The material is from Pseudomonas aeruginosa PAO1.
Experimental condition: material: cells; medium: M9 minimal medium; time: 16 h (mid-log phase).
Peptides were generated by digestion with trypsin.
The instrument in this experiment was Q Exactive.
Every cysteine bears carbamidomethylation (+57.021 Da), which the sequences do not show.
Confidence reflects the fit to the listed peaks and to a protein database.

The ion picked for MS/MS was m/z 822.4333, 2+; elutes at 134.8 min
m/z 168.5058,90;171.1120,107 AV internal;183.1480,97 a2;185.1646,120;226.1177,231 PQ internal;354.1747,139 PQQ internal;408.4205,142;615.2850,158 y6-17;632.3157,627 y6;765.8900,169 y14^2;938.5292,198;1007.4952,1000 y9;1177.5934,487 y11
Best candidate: LPQQAVFLDSPMAAR (confidence 90%)
Mods: none | Formula: C73H118N20O21S | Calculated monoisotopic mass: 1642.8501 Da | Precursor mass error: +1.2 ppm | Intensity explained: 85% | Backbone bonds with an ion: 4 of 14 | Source protein: MBL fold metallo-hydrolase (PA3614, Q9HY12) | Taxon: Pseudomonas aeruginosa